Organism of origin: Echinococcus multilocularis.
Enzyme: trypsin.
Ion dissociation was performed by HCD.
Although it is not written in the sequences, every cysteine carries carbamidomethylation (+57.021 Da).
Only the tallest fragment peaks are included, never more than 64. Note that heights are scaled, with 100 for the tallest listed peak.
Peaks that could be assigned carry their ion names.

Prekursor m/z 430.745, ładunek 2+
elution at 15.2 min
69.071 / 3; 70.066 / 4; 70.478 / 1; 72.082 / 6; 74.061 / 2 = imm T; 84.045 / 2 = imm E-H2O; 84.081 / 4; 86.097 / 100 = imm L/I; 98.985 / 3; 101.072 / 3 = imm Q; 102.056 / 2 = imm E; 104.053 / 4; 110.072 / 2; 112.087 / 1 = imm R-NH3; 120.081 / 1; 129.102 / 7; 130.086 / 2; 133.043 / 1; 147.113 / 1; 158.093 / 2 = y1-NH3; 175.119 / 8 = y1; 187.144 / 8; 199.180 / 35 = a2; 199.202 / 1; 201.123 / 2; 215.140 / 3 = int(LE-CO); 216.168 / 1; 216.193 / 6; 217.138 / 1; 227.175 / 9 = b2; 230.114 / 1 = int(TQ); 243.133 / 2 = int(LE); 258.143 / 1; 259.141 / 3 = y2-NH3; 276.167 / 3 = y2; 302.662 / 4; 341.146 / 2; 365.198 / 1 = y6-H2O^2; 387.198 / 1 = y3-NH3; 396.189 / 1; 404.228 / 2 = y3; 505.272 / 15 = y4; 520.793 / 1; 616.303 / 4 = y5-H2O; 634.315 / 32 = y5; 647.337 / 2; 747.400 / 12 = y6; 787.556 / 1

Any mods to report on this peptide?
No, there is none to report.

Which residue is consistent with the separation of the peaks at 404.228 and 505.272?
Subtraction gives 101.044, which matches the residue mass of threonine (T) (101.048).

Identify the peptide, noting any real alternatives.
  ILETQTR, 99%